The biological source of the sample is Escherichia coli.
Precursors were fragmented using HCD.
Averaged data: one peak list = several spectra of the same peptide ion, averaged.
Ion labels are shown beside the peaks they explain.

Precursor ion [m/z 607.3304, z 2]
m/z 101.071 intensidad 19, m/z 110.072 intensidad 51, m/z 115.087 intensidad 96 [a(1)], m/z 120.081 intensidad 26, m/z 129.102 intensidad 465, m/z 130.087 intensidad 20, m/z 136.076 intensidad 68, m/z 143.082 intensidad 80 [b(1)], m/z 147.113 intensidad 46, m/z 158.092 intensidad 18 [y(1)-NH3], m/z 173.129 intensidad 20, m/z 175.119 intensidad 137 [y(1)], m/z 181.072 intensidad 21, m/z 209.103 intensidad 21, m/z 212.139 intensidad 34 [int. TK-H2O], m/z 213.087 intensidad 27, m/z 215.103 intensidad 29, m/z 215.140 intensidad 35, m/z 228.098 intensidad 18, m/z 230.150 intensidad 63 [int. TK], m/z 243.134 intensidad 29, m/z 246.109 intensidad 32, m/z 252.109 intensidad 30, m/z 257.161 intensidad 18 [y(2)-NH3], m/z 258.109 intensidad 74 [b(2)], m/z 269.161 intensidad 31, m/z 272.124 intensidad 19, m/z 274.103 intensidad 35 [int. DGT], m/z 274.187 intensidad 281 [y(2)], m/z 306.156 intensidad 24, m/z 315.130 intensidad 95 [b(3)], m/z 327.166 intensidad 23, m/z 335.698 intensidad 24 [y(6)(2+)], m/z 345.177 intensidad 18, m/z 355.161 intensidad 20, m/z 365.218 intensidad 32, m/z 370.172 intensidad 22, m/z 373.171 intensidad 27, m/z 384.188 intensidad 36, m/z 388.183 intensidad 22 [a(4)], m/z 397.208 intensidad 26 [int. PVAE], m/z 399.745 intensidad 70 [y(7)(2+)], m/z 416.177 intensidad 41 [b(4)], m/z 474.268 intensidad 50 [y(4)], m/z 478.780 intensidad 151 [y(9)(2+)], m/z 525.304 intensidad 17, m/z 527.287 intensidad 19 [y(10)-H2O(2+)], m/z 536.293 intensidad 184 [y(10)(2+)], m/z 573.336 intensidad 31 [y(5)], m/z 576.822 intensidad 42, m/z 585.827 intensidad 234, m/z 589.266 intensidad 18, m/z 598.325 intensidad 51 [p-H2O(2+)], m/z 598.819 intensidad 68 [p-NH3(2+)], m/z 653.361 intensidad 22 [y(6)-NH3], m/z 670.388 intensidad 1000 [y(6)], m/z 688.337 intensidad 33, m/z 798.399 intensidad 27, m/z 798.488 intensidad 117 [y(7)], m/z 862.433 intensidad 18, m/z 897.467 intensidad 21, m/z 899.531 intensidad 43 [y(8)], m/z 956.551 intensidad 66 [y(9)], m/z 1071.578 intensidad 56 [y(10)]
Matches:
#1 [Carbamyl]-VDGTKPVAEVR: 0.99
Intensity explained: 65%
Cleavages seen: 9 of 10
From protein: Adenylate kinase (adk, P69441)
Order not shown by the fragments: A8-E9